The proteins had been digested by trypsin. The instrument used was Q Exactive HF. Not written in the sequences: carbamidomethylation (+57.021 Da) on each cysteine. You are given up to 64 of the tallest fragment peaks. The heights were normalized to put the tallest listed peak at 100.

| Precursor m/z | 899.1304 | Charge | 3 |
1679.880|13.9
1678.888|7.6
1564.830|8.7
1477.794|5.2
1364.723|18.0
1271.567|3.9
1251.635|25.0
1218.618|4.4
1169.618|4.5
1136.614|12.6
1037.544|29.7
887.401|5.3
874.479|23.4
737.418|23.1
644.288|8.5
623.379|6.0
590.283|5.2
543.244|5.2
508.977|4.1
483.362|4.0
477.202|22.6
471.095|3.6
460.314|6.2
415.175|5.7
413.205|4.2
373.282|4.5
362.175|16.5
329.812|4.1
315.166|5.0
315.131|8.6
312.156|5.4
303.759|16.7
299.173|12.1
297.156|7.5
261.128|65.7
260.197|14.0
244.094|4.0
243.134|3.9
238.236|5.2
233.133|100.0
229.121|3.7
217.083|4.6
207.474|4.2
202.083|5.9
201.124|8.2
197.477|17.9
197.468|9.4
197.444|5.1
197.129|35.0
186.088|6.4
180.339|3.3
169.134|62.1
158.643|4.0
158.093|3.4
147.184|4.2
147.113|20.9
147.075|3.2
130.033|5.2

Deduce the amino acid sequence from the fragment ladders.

The uncharged mass of the precursor at m/z 899.1304 (3+) is 2694.369 Da.

The y-ion series, read from the C-terminus, with a start of 19.018 (water plus a proton):
y1 147.113: +128.095 = K
y2 260.197: +113.084 = L/I
y3 373.282: +113.085 = L/I
y4 460.314: +87.032 = S
y5 623.379: +163.065 = Y
y6 737.418: +114.039 = N
y7 874.479: +137.061 = H
y8 1037.544: +163.065 = Y
y9 1136.614: +99.070 = V
y10 1251.635: +115.021 = D
y11 1364.723: +113.088 = L/I
y13 1564.830: +200.107 = a gap consistent with L/I + S, or T + V
y14 1678.888: +114.058 = N
Remaining mass between the last y ion and MH+: 1016.49 = a stretch that the mass alone does not identify

b ladder from the N-terminus, baseline proton = 1.007:
b2 261.128: +260.121 = a gap consistent with L/I + M(+15.99), or P + Y
b3 362.175: +101.047 = T
b4 477.202: +115.027 = D
b5 590.283: +113.081 = L/I

Given the precursor mass, the b ion at 590.283 and the y ion at 1678.888 break bonds that are 427.21 apart: a stretch that the mass alone does not identify

What the steps support is [260.121 Da]TDL[427.21 Da]N[200.107 Da]LDVYHNYSLLK; they leave the rest open. Read L as L or I.

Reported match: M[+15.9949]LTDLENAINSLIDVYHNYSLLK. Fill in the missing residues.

Gap 260.121 -> M[+15.9949]L (260.119)
Gap 427.21 -> ENAI (427.207)
Gap 200.107 -> SL (200.116)
The peptide's calculated mass is 2694.357 Da.

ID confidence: confident
Peak identities:
* 147.113 = y1
* 260.197 = y2
* 373.282 = y3
* 460.314 = y4
* 623.379 = y5
* 737.418 = y6
* 874.479 = y7
* 1037.544 = y8
* 1136.614 = y9
* 1251.635 = y10
* 1364.723 = y11
* 1564.830 = y13
* 1678.888 = y14
* 261.128 = b2
* 362.175 = b3
* 477.202 = b4
* 590.283 = b5
* 197.129 = b2-64
* 413.205 = b4-64
* 233.133 = a2
* 158.093 = internal NA-28
* 186.088 = internal NA
* 201.124 = internal SL
* 202.083 = internal NS
* 217.083 = internal TD
* 229.121 = internal DL
* 243.134 = internal LE
* 244.094 = internal EN
* 297.156 = internal INS-18
* 299.173 = internal NAI
* 315.131 = internal ENA
* 315.166 = internal INS
* 415.175 = internal YHN
* 1679.880 = y14+i